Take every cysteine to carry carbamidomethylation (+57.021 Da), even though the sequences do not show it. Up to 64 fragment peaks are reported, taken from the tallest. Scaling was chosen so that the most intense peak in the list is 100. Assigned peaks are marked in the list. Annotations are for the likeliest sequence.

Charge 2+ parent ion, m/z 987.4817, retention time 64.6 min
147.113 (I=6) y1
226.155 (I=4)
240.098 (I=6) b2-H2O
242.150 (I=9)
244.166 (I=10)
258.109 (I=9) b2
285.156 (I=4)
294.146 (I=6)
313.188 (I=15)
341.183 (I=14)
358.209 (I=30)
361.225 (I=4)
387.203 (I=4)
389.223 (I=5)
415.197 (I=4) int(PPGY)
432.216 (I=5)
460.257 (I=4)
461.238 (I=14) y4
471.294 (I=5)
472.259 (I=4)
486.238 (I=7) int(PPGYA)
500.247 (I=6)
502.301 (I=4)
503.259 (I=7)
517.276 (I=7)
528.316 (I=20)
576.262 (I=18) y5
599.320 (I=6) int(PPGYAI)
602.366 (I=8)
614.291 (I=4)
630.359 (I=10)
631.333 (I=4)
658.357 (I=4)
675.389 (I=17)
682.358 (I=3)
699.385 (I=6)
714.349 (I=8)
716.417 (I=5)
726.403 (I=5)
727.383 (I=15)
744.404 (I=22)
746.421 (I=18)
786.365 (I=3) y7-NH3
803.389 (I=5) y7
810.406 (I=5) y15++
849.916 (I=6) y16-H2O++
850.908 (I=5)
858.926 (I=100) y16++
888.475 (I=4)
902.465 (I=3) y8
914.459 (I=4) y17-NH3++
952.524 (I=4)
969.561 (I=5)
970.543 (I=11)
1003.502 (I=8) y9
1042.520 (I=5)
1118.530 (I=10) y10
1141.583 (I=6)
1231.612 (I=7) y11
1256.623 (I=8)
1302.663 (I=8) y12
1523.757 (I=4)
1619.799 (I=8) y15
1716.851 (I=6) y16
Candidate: EQPPGYAIDTVQVN(deam)GQEK
Confidence: 99%
Other candidates: -
PTMs: deamidation on N14
Calculated monoisotopic mass: 1972.9378 Da
Intensity explained: 41%
Bonds covered: 11 of 17
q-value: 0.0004
From protein: Mitochondrial Rho GTPase 2 (RHOT2, Q8IXI1)
Residues: 448-465
Protein's organism: Homo sapiens
Measured neutral mass: 1972.949 Da

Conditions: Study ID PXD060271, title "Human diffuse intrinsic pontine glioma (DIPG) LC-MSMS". The sample was taken from Homo sapiens. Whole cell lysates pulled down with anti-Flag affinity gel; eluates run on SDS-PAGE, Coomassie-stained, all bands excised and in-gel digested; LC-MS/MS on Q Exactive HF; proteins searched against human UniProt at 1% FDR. Conditions of this sample: material: cells; extract: anti-Flag immunoprecipitation. Digestion was done with trypsin. The fragmentation method was HCD, and the measurements were made on Q Exactive HF.